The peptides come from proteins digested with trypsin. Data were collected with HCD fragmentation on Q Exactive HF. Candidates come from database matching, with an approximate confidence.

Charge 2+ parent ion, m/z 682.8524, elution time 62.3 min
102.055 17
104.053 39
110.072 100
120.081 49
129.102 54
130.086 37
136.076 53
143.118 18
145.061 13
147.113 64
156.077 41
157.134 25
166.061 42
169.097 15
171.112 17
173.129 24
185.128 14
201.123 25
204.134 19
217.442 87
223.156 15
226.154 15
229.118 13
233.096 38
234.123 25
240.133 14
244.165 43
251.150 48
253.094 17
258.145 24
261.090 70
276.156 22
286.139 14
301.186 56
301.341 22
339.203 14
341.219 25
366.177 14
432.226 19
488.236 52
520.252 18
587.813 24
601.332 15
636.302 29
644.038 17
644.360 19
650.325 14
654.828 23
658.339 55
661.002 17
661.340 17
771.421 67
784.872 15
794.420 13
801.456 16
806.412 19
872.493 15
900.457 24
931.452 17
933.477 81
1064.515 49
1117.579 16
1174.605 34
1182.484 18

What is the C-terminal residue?
Lysine (K)

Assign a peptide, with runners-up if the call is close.
  SGLSVRFADMPGK | good
  KIRDQYEMPGK | speculative
The fragments do not clearly separate these candidates.

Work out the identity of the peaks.
ion	m/z
y1	147.11
y2	204.13
y3	301.19
y4	432.23
b2	145.06
b3	258.15
b9	933.48
b10	1064.52
y1-H2O	129.10
y1-NH3	130.09
b3-H2O	240.13
M immonium	104.05
F immonium	120.08

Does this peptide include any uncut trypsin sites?
1 missed, following R6.